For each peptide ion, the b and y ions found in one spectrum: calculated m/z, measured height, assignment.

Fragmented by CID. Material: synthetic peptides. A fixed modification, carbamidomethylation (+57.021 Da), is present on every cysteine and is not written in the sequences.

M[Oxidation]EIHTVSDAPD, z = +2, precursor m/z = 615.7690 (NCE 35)
231.098 ... 48% (y2) | 277.085 ... 1% (b2) | 302.135 ... 6% (y3) | 364.176 ... 1% (b6++) | 390.169 ... 1% (b3) | 417.162 ... 1% (y4) | 421.188 ... 1% (y8++) | 465.205 ... 4% (b8++)
477.730 ... 3% (y9++) | 500.724 ... 6% (b9++) | 504.194 ... 4% (y5) | 527.228 ... 2% (b4) | 542.251 ... 3% (y10++) | 549.250 ... 10% (b10++) | 603.262 ... 1% (y6) | 628.276 ... 1% (b5)
704.310 ... 1% (y7) | 727.344 ... 8% (b6) | 814.376 ... 4% (b7) | 841.369 ... 1% (y8) | 929.403 ... 12% (b8) | 954.453 ... 4% (y9) | 1000.440 ... 100% (b9) | 1083.495 ... 1% (y10)
1097.493 ... 1% (b10)

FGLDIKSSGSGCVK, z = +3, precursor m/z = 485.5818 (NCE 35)
147.113 ... 1% (y1) | 205.097 ... 15% (b2) | 232.120 ... 1% (y4++) | 246.181 ... 1% (y2) | 275.636 ... 1% (y5++) | 304.147 ... 1% (y6++) | 318.181 ... 7% (b3) | 337.697 ... 1% (b6++)
347.663 ... 1% (y7++) | 381.213 ... 1% (b7++) | 391.179 ... 2% (y8++) | 406.212 ... 1% (y3) | 424.729 ... 2% (b8++) | 433.208 ... 18% (b4) | 453.240 ... 2% (b9++) | 455.227 ... 8% (y9++)
463.233 ... 6% (y4) | 496.756 ... 1% (b10++) | 511.769 ... 33% (y10++) | 525.267 ... 1% (b11++) | 546.292 ... 4% (b5) | 550.265 ... 3% (y5) | 569.282 ... 47% (y11++) | 605.282 ... 3% (b12++)
607.287 ... 9% (y6) | 625.824 ... 98% (y12++) | 654.335 ... 100% (y13++) | 654.816 ... 100% (b13++) | 674.387 ... 2% (b6) | 694.319 ... 3% (y7) | 761.419 ... 1% (b7) | 781.351 ... 8% (y8)
848.451 ... 1% (b8) | 905.473 ... 1% (b9) | 909.446 ... 1% (y9) | 992.505 ... 1% (b10) | 1022.530 ... 1% (y10)

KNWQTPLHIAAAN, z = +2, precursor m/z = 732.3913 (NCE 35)
204.098 ... 1% (y2) | 243.145 ... 1% (b2) | 275.135 ... 1% (y3) | 346.172 ... 3% (y4) | 355.203 ... 1% (y7++) | 378.195 ... 1% (b6++) | 429.224 ... 2% (b3) | 454.253 ... 1% (y9++)
459.256 ... 4% (y5) | 503.267 ... 15% (b8++) | 518.283 ... 1% (y10++) | 557.283 ... 3% (b4) | 559.809 ... 12% (b9++) | 595.327 ... 25% (b10++) | 596.315 ... 8% (y6) | 611.322 ... 2% (y11++)
630.846 ... 57% (b11++) | 658.331 ... 14% (b5) | 666.365 ... 100% (b12++) | 668.344 ... 6% (y12++) | 709.399 ... 3% (y7) | 755.383 ... 1% (b6) | 806.452 ... 17% (y8) | 868.468 ... 5% (b7)
907.500 ... 8% (y9) | 1005.526 ... 10% (b8) | 1035.558 ... 2% (y10) | 1118.611 ... 14% (b9) | 1189.648 ... 5% (b10) | 1221.637 ... 6% (y11) | 1260.685 ... 1% (b11) | 1331.722 ... 1% (b12)
1335.680 ... 5% (y12)